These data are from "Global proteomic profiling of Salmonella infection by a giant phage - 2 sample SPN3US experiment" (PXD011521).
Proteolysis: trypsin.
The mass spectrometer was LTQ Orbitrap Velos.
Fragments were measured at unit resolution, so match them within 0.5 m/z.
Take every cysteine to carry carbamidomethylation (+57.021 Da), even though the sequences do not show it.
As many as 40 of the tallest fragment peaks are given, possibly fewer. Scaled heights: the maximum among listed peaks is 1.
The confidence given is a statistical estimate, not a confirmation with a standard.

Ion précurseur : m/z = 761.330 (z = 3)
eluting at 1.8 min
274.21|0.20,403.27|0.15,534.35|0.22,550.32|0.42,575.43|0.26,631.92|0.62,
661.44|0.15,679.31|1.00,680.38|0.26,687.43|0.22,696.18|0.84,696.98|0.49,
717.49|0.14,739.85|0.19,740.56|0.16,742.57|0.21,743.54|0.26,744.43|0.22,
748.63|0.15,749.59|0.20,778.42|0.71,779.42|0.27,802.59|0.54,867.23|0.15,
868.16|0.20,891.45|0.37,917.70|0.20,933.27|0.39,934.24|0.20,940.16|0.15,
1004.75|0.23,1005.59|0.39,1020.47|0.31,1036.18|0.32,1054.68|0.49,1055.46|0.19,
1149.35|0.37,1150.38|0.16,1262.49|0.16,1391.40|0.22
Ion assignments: y2 274.21, y3 403.27, y4 550.32, y5 679.31, y6 778.42, y7 891.45, y8 1020.47, y14^2 868.16, y15^2 917.70, b8 1036.18, b9 1149.35, b9^2 575.43, b10 1262.49, b10^2 631.92, b11 1391.40, b11^2 696.18, b13^2 802.59, b14^2 867.23, b16^2 1004.75, b17^2 1054.68, y5-H2O 661.44, b11-H2O^2 687.43, y5 iso1 680.38, y6 iso1 779.42, b9 iso1 1150.38
Putative peptide: [+42.0106]-CDMVDDEELLELVEM[+15.9949]EVR
Confidence in the match: low
Alternatives: none
Neutral mass: 2280.968 Da